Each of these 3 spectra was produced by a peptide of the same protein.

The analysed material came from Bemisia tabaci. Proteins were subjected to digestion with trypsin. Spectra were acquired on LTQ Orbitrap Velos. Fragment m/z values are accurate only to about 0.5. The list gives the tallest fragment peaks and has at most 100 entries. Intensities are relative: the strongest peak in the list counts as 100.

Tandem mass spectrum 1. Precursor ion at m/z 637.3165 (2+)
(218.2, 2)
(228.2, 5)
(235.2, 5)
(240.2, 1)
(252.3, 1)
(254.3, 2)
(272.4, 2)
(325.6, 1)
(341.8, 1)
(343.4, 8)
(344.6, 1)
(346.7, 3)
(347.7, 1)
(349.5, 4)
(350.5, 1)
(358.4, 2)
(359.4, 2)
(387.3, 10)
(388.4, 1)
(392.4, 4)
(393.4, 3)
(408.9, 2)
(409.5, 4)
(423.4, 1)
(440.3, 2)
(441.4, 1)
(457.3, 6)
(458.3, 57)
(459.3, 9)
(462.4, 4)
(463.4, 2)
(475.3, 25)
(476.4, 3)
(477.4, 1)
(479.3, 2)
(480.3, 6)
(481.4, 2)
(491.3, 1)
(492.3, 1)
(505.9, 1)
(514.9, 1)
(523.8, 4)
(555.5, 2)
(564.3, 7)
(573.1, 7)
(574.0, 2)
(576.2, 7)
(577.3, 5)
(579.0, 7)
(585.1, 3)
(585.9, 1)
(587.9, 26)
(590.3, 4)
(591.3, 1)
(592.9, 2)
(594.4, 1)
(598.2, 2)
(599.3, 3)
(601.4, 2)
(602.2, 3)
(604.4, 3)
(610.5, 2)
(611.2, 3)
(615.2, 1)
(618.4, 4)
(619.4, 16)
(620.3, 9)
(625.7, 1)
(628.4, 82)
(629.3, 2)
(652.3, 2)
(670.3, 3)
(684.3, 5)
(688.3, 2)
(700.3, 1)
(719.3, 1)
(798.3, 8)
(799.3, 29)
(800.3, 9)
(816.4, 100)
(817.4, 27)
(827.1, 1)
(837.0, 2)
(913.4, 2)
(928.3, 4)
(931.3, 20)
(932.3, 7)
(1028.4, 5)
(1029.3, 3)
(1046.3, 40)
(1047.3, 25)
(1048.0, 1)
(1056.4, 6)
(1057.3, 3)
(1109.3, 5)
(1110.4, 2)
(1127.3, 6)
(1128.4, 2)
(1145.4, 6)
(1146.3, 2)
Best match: VKDDPEDEKAK
Assignment confidence: almost certain
What each peak is: 218.2 = y2+, 228.2 = b2+, 343.4 = b3+, 458.3 = b4+, 459.3 = b4+ M+1, 475.3 = y4+, 476.4 = y4+ M+1, 587.9 = y10++, 590.3 = y5+, 591.3 = y5+ M+1, 628.4 = precursor-H2O++, 684.3 = b6+, 798.3 = y7-H2O+, 799.3 = b7+, 800.3 = b7+ M+1, 816.4 = y7+, 817.4 = y7+ M+1, 913.4 = y8-H2O+, 928.3 = b8+, 931.3 = y8+, 932.3 = y8+ M+1, 1046.3 = y9+, 1047.3 = y9+ M+1, 1056.4 = b9+, 1057.3 = b9+ M+1, 1127.3 = b10+, 1128.4 = b10+ M+1

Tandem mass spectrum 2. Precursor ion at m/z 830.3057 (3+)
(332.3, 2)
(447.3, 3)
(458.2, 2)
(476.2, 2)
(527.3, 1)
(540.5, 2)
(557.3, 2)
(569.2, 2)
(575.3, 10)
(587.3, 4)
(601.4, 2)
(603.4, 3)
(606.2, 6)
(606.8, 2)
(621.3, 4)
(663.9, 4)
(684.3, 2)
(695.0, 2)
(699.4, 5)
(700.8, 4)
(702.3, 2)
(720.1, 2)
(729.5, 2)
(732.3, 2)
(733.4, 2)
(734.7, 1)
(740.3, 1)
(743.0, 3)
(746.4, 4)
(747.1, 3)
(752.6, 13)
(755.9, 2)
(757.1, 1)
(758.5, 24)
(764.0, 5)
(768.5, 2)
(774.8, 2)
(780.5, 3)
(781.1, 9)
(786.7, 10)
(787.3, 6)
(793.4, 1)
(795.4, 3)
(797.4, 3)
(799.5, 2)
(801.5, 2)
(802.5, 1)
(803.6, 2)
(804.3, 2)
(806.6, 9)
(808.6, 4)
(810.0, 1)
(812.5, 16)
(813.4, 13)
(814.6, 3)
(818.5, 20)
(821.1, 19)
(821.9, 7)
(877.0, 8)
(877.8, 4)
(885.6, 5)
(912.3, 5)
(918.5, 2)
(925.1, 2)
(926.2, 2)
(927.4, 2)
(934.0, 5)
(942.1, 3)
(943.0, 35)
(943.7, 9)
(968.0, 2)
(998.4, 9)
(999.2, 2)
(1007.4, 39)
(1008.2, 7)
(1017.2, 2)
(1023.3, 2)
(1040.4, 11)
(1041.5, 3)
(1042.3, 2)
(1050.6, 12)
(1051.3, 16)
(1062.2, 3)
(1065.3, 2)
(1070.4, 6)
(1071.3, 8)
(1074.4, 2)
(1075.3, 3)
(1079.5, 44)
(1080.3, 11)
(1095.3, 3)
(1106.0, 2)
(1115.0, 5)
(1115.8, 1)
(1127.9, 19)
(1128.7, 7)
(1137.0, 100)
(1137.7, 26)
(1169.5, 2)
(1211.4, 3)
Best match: SEDGSEDQDEADSTDDHEHEEL
Assignment confidence: almost certain
What each peak is: 476.2 = b5+, 663.9 = y11++, 699.4 = y12++, 758.5 = y20+++, 764.0 = y13++, 786.7 = b21+++, 812.5 = y14-H2O++, 821.1 = y14++, 943.0 = y16++, 998.4 = y17-H2O++, 1007.4 = y17++, 1050.6 = b19++, 1051.3 = y18++, 1075.3 = b10-NH3+, 1079.5 = y19++, 1115.0 = b20++, 1127.9 = y20-H2O++, 1137.0 = y20++, 1211.4 = y10+

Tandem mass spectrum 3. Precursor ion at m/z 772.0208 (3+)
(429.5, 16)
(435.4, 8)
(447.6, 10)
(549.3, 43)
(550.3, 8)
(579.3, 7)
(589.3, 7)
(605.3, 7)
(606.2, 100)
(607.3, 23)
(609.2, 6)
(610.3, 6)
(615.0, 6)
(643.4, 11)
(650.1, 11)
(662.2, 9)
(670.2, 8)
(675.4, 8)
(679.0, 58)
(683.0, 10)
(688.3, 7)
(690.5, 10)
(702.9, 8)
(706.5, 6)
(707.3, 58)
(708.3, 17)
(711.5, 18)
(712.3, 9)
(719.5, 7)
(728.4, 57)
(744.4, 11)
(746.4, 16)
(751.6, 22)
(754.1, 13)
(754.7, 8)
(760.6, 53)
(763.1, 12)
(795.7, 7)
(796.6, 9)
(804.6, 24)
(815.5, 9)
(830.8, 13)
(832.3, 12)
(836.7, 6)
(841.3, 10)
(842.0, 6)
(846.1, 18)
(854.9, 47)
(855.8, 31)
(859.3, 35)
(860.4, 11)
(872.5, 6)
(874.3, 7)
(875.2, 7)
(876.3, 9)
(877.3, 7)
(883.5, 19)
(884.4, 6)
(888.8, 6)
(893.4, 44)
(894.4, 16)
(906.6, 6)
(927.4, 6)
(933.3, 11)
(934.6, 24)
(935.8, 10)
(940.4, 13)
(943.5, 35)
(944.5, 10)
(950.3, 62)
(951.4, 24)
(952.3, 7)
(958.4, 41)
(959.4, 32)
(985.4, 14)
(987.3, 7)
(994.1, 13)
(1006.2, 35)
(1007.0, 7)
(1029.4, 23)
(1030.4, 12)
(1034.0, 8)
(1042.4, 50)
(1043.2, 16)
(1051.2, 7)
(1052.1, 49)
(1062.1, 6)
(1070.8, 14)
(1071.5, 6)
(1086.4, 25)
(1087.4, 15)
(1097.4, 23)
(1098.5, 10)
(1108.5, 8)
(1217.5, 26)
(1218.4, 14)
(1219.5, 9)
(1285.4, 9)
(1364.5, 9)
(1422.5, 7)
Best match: LVDTPC[Methylthio]ALVAGMFGWTGNMER
Assignment confidence: almost certain
What each peak is: 549.3 = y4+, 550.3 = y4+ M+1, 589.3 = y5-NH3+, 606.2 = y5+, 607.3 = y5+ M+1, 609.2 = b12++, 615.0 = y10++, 643.4 = y11++, 679.0 = y12++, 683.0 = b13++, 707.3 = y6+, 708.3 = y6+ M+1, 711.5 = b14++, 728.4 = y13++, 804.6 = b15++, 854.9 = b16++, 859.3 = b8+, 860.4 = b8+ M+1, 874.3 = b17-H2O++, 876.3 = y7-NH3+, 883.5 = b17++, 893.4 = y7+, 894.4 = y7+ M+1, 933.3 = y8-NH3+, 940.4 = b9-H2O+ or b18++, 943.5 = y17++, 950.3 = y8+, 951.4 = y8+ M+1, 958.4 = b9+, 959.4 = b9+ M+1, 994.1 = y18++, 1006.2 = b19++, 1029.4 = b10+, 1030.4 = b10+ M+1, 1086.4 = b11+, 1087.4 = b11+ M+1, 1097.4 = y9+, 1098.5 = y9+ M+1, 1217.5 = b12+, 1218.4 = b12+ M+1, 1285.4 = y11+

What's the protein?
Heat shock protein 83 (BEMITA_LOCUS7799, A0A7S5HG21).

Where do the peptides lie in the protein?
LVDTPCALVAGMFGWTGNMER (639-659), VKDDPEDEKAK (700-710), SEDGSEDQDEADSTDDHEHEEL (771-792).

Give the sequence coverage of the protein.
A total of 54 of 792 residues (7%).